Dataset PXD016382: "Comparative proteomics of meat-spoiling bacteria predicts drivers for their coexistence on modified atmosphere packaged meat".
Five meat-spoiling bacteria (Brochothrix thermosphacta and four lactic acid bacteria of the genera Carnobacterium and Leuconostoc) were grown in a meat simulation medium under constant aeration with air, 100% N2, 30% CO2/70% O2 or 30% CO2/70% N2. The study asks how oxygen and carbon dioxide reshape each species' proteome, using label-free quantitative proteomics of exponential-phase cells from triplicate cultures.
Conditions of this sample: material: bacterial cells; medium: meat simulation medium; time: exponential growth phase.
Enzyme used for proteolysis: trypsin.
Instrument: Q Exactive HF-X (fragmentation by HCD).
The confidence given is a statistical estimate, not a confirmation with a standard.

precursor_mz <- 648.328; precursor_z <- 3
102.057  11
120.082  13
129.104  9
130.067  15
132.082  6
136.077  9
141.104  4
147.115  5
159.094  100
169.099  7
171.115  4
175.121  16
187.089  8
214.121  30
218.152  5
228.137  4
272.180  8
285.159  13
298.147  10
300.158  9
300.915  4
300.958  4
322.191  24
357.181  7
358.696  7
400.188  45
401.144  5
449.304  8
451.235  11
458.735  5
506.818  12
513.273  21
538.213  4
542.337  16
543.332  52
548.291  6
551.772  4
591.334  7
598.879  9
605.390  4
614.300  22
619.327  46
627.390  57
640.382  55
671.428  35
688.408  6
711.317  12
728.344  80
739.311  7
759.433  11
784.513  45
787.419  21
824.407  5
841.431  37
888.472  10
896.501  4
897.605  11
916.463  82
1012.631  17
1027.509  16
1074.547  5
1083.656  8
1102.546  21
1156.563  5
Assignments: {"102.057": "imm(E)", "120.082": "imm(F)", "136.077": "imm(Y)", "141.104": "internal AP-CO", "159.094": "imm(W)", "169.099": "internal AP", "175.121": "y1", "228.137": "internal LN", "322.191": "y2", "358.696": "b6++", "451.235": "y3", "458.735": "b8++", "548.291": "b4", "551.772": "b9++", "591.334": "a5", "614.300": "y4", "619.327": "b5", "711.317": "y5-NH3", "728.344": "y5", "787.419": "b7", "824.407": "y6-NH3", "841.431": "y6", "888.472": "a8", "916.463": "b8", "1027.509": "y7", "1074.547": "a9", "1102.546": "b9", "1156.563": "y8"}
Plausible peptides: {"DRLYAPAEWLNYEFR": "99%"}
Chemical formula: C91H127N23O25
Bonds covered: 11 of 14
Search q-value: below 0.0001
Measured neutral mass: 1941.962 Da